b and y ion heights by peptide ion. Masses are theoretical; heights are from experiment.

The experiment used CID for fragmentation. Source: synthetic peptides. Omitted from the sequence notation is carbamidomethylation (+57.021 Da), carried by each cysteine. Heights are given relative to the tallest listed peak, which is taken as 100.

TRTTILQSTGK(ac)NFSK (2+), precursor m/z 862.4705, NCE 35
> 814.478 100 [b7]
> 910.463 56 [y8]
> 686.420 51 [b6]
> 1229.685 51 [b11]
> 1343.728 46 [b12]
> 722.383 42 [y6]
> 1151.605 37 [y10]
> 823.431 33 [y7]
> 901.510 31 [b8]
> 1002.558 28 [b9]
> 573.336 26 [b5]
> 745.902 22 [b13^2+]
> 1490.796 21 [b13]
> 672.367 18 [b12^2+]
> 381.213 16 [y3]
> 1038.521 15 [y9]
> 495.256 14 [y4]
> 1059.579 12 [b10]
> 1577.828 12 [b14]
> 460.251 10 [b4]
> 665.362 10 [y5]
> 1466.785 10 [y13]
> 733.896 9 [y13^2+]
> 811.947 7 [y14^2+]
> 359.204 6 [b3]
> 530.293 6 [b10^2+]
> 632.848 6 [y11^2+]
> 1365.737 6 [y12]
> 576.306 5 [y10^2+]
> 615.346 5 [b11^2+]
> 1264.690 4 [y11]
> 258.156 3 [b2]
> 455.735 3 [y8^2+]
> 519.764 3 [y9^2+]
> 683.372 2 [y12^2+]
> 412.219 1 [y7^2+]
> 451.259 1 [b8^2+]
> 501.783 1 [b9^2+]

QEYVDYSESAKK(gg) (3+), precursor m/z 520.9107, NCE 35
> 547.320 100 [y4]
> 463.733 79 [y7^2+]
> 460.288 44 [y3]
> 570.780 43 [y9^2+]
> 676.362 43 [y5]
> 382.201 37 [y6^2+]
> 652.312 36 [y10^2+]
> 763.394 35 [y6]
> 274.164 25 [y4^2+]
> 635.267 24 [b5]
> 389.251 23 [y2]
> 798.330 23 [b6]
> 261.156 6 [y1]
> 338.685 5 [y5^2+]
> 885.362 5 [b7]
> 421.172 4 [b3]
> 258.108 3 [b2]
> 716.833 3 [y11^2+]
> 1014.405 3 [b8]
> 195.129 2 [y2^2+]
> 926.458 2 [y7]
> 1041.485 2 [y8]
> 230.648 1 [y3^2+]
> 650.788 1 [b11^2+]

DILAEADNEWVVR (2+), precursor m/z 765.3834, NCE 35
> 988.485 100 [y8]
> 651.328 76 [y11^2+]
> 1117.527 71 [y9]
> 917.448 68 [y7]
> 559.335 58 [y4]
> 1188.564 45 [y10]
> 373.256 43 [y3]
> 971.432 43 [b9]
> 1355.648 40 [b12]
> 1256.579 37 [b11]
> 1157.511 32 [b10]
> 274.187 31 [y2]
> 542.282 31 [b5]
> 613.319 31 [b6]
> 342.202 27 [b3]
> 413.239 24 [b4]
> 802.421 23 [y6]
> 688.378 16 [y5]
> 594.786 12 [y10^2+]
> 728.346 12 [b7]
> 229.118 9 [b2]
> 842.389 8 [b8]
> 1301.648 6 [y11]
> 707.870 2 [y12^2+]

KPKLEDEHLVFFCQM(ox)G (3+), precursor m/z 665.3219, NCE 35
> 886.445 100 [b14^2+]
> 742.401 51 [b12^2+]
> 822.416 44 [b13^2+]
> 595.332 40 [b10^2+]
> 805.301 11 [y6]
> 511.164 10 [y4]
> 545.798 10 [b9^2+]
> 596.377 8 [b5]
> 223.075 6 [y2]
> 642.281 6 [y10^2+]
> 658.232 6 [y5]
> 711.404 6 [b6]
> 351.133 4 [y3]
> 489.256 4 [b8^2+]
> 668.867 3 [b11^2+]
> 840.446 3 [b7]
> 933.432 3 [y15^2+]
> 226.155 1 [b2]
> 577.760 1 [y9^2+]
> 884.905 1 [y14^2+]
> 904.369 1 [y7]

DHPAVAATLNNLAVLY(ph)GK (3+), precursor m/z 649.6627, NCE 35
> 609.317 100 [b12^2+]
> 730.354 76 [y6]
> 560.248 49 [y4]
> 872.427 49 [b16^2+]
> 750.912 44 [b15^2+]
> 447.164 41 [y3]
> 659.316 38 [y5]
> 694.370 37 [b14^2+]
> 592.807 35 [y10^2+]
> 847.948 33 [y16^2+]
> 843.438 32 [y7]
> 552.775 24 [b11^2+]
> 536.265 16 [y9^2+]
> 1071.523 15 [y9]
> 591.289 14 [b6]
> 643.331 12 [y11^2+]
> 678.850 12 [y12^2+]
> 916.477 11 [y17^2+]
> 900.938 10 [b17^2+]
> 495.754 9 [b10^2+]
> 520.251 9 [b5]
> 714.368 9 [y13^2+]
> 957.481 9 [y8]
> 763.373 8 [b8]
> 876.457 8 [b9]
> 204.134 5 [y2]
> 990.500 5 [b10]
> 211.095 4 [b4^2+]
> 382.190 4 [b8^2+]
> 479.244 4 [y8^2+]
> 662.326 4 [b7]
> 763.903 4 [y14^2+]
> 799.421 4 [y15^2+]
> 253.093 3 [b2]
> 421.183 3 [b4]
> 422.222 3 [y7^2+]
> 296.148 2 [b6^2+]
> 350.146 2 [b3]
> 365.680 2 [y6^2+]
> 1104.543 2 [b11]
> 224.086 1 [y3^2+]
> 1288.664 1 [b13]
> 1387.733 1 [b14]

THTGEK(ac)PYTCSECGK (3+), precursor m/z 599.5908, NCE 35
> 551.221 100 [y9^2+]
> 696.331 74 [b6]
> 529.251 62 [b9^2+]
> 740.270 52 [y6]
> 478.727 51 [b8^2+]
> 841.318 47 [y7]
> 348.669 31 [b6^2+]
> 1101.434 25 [y9]
> 580.240 22 [y5]
> 421.163 21 [y7^2+]
> 239.114 12 [b2]
> 397.183 12 [b4]
> 825.830 12 [b14^2+]
> 956.447 12 [b8]
> 797.319 11 [b13^2+]
> 526.226 10 [b5]
> 493.208 9 [y4]
> 370.639 8 [y6^2+]
> 609.266 8 [b10^2+]
> 652.782 8 [b11^2+]
> 717.304 8 [b12^2+]
> 340.162 7 [b3]
> 364.165 7 [y3]
> 636.273 6 [y10^2+]
> 1004.381 5 [y8]
> 204.134 3 [y2]
> 729.305 3 [y12^2+]
> 779.829 3 [y13^2+]
> 502.694 2 [y8^2+]
> 700.795 2 [y11^2+]
> 793.384 2 [b7]
> 1057.495 2 [b9]
> 247.107 1 [y4^2+]
> 263.616 1 [b5^2+]
> 848.359 1 [y14^2+]

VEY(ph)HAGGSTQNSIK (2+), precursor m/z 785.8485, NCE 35
> 671.793 100 [y12^2+]
> 891.453 85 [y9]
> 962.490 58 [y10]
> 777.410 48 [y7]
> 680.244 47 [b5]
> 1099.549 29 [y11]
> 609.207 26 [b4]
> 736.314 21 [y13^2+]
> 737.265 20 [b6]
> 834.432 18 [y8]
> 472.148 17 [b3]
> 690.378 14 [y6]
> 550.278 10 [y11^2+]
> 1110.425 8 [b10]
> 1224.468 8 [b11]
> 461.272 7 [y4]
> 589.330 5 [y5]
> 656.254 5 [b12^2+]
> 794.287 5 [b7]
> 881.319 5 [b8]
> 347.229 4 [y3]
> 1424.584 4 [b13]
> 712.796 3 [b13^2+]
> 1311.500 3 [b12]
> 612.738 2 [b11^2+]
> 1342.579 2 [y12]
> 229.118 1 [b2]
> 260.197 1 [y2]
> 555.716 1 [b10^2+]

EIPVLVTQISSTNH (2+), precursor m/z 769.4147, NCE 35
> 648.351 100 [y12^2+]
> 887.422 22 [y8]
> 752.455 20 [b7]
> 458.199 19 [y4]
> 1080.630 16 [b10]
> 545.231 14 [y5]
> 993.598 10 [b9]
> 651.408 9 [b6]
> 658.315 9 [y6]
> 986.490 9 [y9]
> 1099.574 7 [y10]
> 1295.695 5 [y12]
> 371.167 4 [y3]
> 552.339 4 [b5]
> 880.514 4 [b8]
> 704.893 3 [y13^2+]
> 786.374 3 [y7]
> 393.691 2 [y7^2+]
> 439.255 2 [b4]
> 550.291 1 [y10^2+]
> 1167.662 1 [b11]

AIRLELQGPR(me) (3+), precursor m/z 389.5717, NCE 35
> 343.209 100 [y3]
> 471.267 51 [y4]
> 412.753 50 [b7^2+]
> 348.724 47 [b6^2+]
> 491.793 36 [y8^2+]
> 583.356 28 [b5]
> 227.660 25 [b4^2+]
> 357.201 23 [y6^2+]
> 292.182 22 [b5^2+]
> 286.187 18 [y2]
> 189.135 15 [y1]
> 413.743 15 [y7^2+]
> 696.440 15 [b6]
> 454.314 14 [b4]
> 236.137 11 [y4^2+]
> 441.264 11 [b8^2+]
> 584.352 9 [y5]
> 185.128 7 [b2]
> 341.230 6 [b3]
> 172.108 5 [y3^2+]
> 143.597 3 [y2^2+]
> 548.335 3 [y9^2+]
> 171.118 2 [b3^2+]
> 824.499 1 [b7]

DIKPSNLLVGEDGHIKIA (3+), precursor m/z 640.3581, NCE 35
> 781.930 100 [y15^2+]
> 858.968 79 [b16^2+]
> 794.920 32 [b15^2+]
> 939.489 29 [y9]
> 768.425 27 [b7]
> 845.978 23 [y16^2+]
> 738.378 20 [b14^2+]
> 881.509 19 [b8]
> 1038.558 17 [y10]
> 576.325 12 [y11^2+]
> 882.468 12 [y8]
> 519.783 11 [y10^2+]
> 441.258 10 [b8^2+]
> 655.341 10 [b6]
> 753.425 9 [y7]
> 470.248 8 [y9^2+]
> 331.234 7 [y3]
> 384.716 7 [b7^2+]
> 203.139 5 [y2]
> 444.318 5 [y4]
> 454.266 5 [b4]
> 490.792 5 [b9^2+]
> 581.377 5 [y5]
> 980.578 4 [b9]
> 319.703 3 [y6^2+]
> 377.216 3 [y7^2+]
> 541.298 3 [b5]
> 583.824 3 [b11^2+]
> 915.510 3 [b17^2+]
> 229.118 2 [b2]
> 357.213 2 [b3]
> 1151.642 2 [y11]
> 519.303 1 [b10^2+]
> 669.849 1 [b13^2+]
> 1037.599 1 [b10]
> 1166.642 1 [b11]
> 1281.668 1 [b12]

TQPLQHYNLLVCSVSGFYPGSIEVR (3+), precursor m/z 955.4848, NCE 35
> 1054.517 100 [b18^2+]
> 757.420 96 [y7]
> 1211.605 50 [y11]
> 920.484 49 [y8]
> 1124.573 32 [y10]
> 1213.102 26 [y21^2+]
> 870.941 25 [b15^2+]
> 827.424 21 [b14^2+]
> 1067.552 19 [y9]
> 972.985 18 [b17^2+]
> 899.451 13 [b16^2+]
> 1231.612 11 [b22^2+]
> 779.372 8 [y14^2+]
> 1318.171 8 [y23^2+]
> 777.890 7 [b13^2+]
> 1307.711 6 [b11]
> 1208.642 5 [b10]
> 654.359 4 [b11^2+]
> 734.374 4 [b12^2+]
> 828.906 4 [y15^2+]
> 1131.554 4 [b20^2+]
> 1175.070 4 [b21^2+]
> 1310.674 4 [y12]
> 403.230 3 [y3]
> 516.314 3 [y4]
> 1296.134 3 [b23^2+]
> 1557.737 3 [y14]
> 603.346 2 [y5]
> 604.825 2 [b10^2+]
> 606.306 2 [y11^2+]
> 660.367 2 [y6]
> 868.431 2 [b7]
> 885.448 2 [y16^2+]
> 941.990 2 [y17^2+]
> 982.474 2 [b8]
> 1080.543 2 [y19^2+]
> 1095.558 2 [b9]
> 1397.706 2 [y13]
> 655.841 1 [y12^2+]
> 1467.741 1 [b12]

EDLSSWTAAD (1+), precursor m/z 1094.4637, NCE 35
> 961.426 100 [b9]
> 890.389 68 [b8]
> 718.304 28 [b6]
> 819.352 21 [b7]
> 563.246 13 [y5]
> 650.278 12 [y6]
> 850.394 9 [y8]
> 737.310 4 [y7]
> 965.421 1 [y9]

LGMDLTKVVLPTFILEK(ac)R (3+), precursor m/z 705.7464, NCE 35
> 523.306 100 [y8^2+]
> 1070.628 68 [b10]
> 587.351 45 [y4]
> 474.267 36 [y3]
> 764.944 36 [b14^2+]
> 957.544 30 [b9]
> 1045.604 29 [y8]
> 579.848 25 [y9^2+]
> 700.435 22 [y5]
> 821.486 20 [b15^2+]
> 535.818 13 [b10^2+]
> 345.224 12 [y2]
> 847.504 12 [y6]
> 886.007 10 [b16^2+]
> 634.868 9 [b12^2+]
> 479.276 8 [b9^2+]
> 631.312 8 [b6]
> 678.916 6 [y11^2+]
> 858.475 6 [b8]
> 793.487 5 [y13^2+]
> 948.551 5 [y7]
> 971.060 5 [b17^2+]
> 424.255 4 [y6^2+]
> 850.029 4 [y14^2+]
> 907.543 4 [y15^2+]
> 1158.688 4 [y9]
> 530.264 3 [b5]
> 584.344 3 [b11^2+]
> 629.382 3 [y10^2+]
> 1268.728 3 [b12]
> 350.721 2 [y5^2+]
> 417.180 2 [b4]
> 429.741 2 [b8^2+]
> 742.964 2 [y12^2+]
> 759.407 2 [b7]
> 1001.574 2 [y17^2+]
> 1415.797 1 [b13]